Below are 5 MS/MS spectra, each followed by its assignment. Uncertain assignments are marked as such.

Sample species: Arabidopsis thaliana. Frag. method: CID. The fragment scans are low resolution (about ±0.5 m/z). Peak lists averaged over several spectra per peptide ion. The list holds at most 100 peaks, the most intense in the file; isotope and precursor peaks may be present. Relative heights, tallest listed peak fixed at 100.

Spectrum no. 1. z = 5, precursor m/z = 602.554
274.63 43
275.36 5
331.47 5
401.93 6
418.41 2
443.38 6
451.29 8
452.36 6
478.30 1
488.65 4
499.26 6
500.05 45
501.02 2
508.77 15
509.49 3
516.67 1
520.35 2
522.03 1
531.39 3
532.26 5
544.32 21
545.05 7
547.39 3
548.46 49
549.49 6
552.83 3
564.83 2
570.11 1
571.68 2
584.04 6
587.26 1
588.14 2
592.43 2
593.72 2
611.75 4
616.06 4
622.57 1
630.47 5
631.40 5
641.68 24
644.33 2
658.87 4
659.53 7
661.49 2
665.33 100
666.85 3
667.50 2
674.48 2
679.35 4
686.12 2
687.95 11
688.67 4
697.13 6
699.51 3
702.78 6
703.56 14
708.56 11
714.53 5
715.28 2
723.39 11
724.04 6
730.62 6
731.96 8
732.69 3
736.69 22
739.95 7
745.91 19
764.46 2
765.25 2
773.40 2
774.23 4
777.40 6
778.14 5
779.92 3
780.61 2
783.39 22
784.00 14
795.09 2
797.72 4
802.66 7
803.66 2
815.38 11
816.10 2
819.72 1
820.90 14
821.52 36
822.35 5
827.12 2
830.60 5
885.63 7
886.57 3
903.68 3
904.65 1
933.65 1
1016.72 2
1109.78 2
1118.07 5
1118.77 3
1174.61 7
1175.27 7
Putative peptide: [iTRAQ8plex]-LLGDVTIAN[Deamidated]GGVMPNIHNLLLPK[iTRAQ8plex] - 98%
Formula: C122[13C]14H230N34[15N]2O37S
Fragment matches:
| m/z | ion |
|---|---|
| 451.29 | y1 |
| 548.46 | y2 |
| 274.63 | y2++ |
| 797.72 | y11++ |
| 641.68 | y15+++ |
| 665.33 | y16+++ |
| 736.69 | y18+++ |
| 418.41 | b1 |
| 703.56 | b4 |
| 802.66 | b5 |
| 903.68 | b6 |
| 1016.72 | b7 |
| 544.32 | b8++ |
| 708.56 | b12++ |
| 885.63 | b6-H2O |
| 549.49 | y2 M+1 |
| 803.66 | b5 M+1 |
| 886.57 | b6-H2O M+1 |
| 904.65 | b6 M+1 |

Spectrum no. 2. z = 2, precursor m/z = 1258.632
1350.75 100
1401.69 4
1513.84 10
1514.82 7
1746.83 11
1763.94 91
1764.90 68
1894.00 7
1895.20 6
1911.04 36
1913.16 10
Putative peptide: [iTRAQ8plex]-DSVFPNSDSFLTGQTNVVER - 60%
Fragment matches:
| m/z | ion |
|---|---|
| 1350.75 | y12 |
| 1763.94 | y16 |
| 1911.04 | y17 |
| 1513.84 | b11 |
| 1746.83 | y16-NH3 |
| 1894.00 | y17-NH3 |
| 1514.82 | b11 M+1 |
| 1764.90 | y16 M+1 |
| 1895.20 | y17-NH3 M+1 |

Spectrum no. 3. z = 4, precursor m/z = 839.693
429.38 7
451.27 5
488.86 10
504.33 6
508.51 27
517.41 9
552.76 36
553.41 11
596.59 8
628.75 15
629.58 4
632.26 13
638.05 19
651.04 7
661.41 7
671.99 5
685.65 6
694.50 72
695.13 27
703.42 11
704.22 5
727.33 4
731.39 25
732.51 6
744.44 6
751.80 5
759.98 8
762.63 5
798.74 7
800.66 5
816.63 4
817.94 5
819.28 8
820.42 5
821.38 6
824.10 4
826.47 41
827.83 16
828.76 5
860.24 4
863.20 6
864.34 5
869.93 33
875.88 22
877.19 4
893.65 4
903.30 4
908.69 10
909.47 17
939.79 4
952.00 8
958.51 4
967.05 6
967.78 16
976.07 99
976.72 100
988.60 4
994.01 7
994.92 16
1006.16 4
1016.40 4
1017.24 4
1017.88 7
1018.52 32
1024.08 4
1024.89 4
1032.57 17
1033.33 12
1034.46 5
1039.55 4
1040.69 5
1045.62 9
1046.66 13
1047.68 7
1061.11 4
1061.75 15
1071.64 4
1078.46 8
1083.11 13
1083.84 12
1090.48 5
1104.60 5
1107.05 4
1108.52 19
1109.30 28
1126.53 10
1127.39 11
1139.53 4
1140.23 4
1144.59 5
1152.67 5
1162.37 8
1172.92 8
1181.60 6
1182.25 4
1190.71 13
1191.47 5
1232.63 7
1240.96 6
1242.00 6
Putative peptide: [iTRAQ8plex]-QDITITGASTLPK[iTRAQ8plex]DEVDTMVQEAER - 99%
Formula: C128[13C]14H239N37[15N]2O51S; Species: Arabidopsis thaliana
Fragment matches:
| m/z | ion |
|---|---|
| 504.33 | y4 |
| 632.26 | y5 |
| 731.39 | y6 |
| 1078.46 | y9 |
| 976.07 | y14++ |
| 1032.57 | y15++ |
| 1083.11 | y16++ |
| 1126.53 | y17++ |
| 1190.71 | y19++ |
| 827.83 | y20+++ |
| 661.41 | b3 |
| 1104.60 | b8 |
| 552.76 | b8++ |
| 732.51 | y6 M+1 |

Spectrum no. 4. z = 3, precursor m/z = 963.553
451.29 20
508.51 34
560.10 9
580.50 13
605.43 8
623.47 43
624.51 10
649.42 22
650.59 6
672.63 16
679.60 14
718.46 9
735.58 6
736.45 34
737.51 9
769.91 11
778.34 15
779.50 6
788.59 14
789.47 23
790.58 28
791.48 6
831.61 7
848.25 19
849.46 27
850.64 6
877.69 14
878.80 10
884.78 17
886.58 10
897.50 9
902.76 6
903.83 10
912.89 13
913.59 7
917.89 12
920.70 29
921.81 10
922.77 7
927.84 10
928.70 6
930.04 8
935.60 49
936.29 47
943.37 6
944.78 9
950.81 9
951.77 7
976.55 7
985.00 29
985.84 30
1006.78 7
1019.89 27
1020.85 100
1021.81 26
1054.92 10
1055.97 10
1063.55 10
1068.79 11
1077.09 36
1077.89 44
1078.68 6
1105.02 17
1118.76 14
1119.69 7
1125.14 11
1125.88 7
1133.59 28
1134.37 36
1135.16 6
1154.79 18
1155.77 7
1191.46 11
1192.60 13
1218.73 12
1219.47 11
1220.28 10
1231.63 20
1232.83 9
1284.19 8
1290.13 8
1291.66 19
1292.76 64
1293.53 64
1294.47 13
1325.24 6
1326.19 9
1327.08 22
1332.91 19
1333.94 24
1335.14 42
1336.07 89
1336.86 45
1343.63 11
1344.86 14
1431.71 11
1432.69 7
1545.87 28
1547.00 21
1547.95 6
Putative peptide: [iTRAQ8plex]-ALLSPAALIAQ[Deamidated]N[Deamidated]AGVEGEVVVEK[iTRAQ8plex] - 90%; [iTRAQ8plex]-VNMPPGAFIAENPQVVALLDGK[iTRAQ8plex] - 5%
More than one peptide fits the precursor and some of the fragments.
Formula: C115[13C]14H218N30[15N]2O41; Species: Arabidopsis thaliana
Fragment matches, assuming the first:
| m/z | ion |
|---|---|
| 451.29 | y1 |
| 580.50 | y2 |
| 679.60 | y3 |
| 778.34 | y4 |
| 877.69 | y5 |
| 1063.55 | y7 |
| 1192.60 | y8 |
| 1291.66 | y9 |
| 1154.79 | b9 |
| 735.58 | b12++ |
| 913.59 | b16++ |
| 790.58 | b14-H2O++ |
| 779.50 | y4 M+1 |
| 878.80 | y5 M+1 |
| 1155.77 | b9 M+1 |

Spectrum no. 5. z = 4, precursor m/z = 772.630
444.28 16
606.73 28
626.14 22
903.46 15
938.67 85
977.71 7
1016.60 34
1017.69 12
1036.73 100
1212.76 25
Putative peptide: [iTRAQ8plex]-GAQQVN[Deamidated]LPVPEGC[Carbamidomethyl]TDPVAENFDPTAR - 25%; [iTRAQ8plex]-GAQ[Deamidated]QVNLPVPEGC[Carbamidomethyl]TDPVAENFDPTAR - 15%; [iTRAQ8plex]-GAQQ[Deamidated]VNLPVPEGC[Carbamidomethyl]TDPVAENFDPTAR - 15%
The fragments leave the site open.
Fragment matches, assuming the first:
| m/z | ion |
|---|---|
| 444.28 | y4 |
| 938.67 | y17++ |
| 1036.73 | y19++ |
| 903.46 | b6 |
| 1016.60 | b7 |
| 1212.76 | b9 |
| 606.73 | b9++ |
| 1017.69 | b7 M+1 |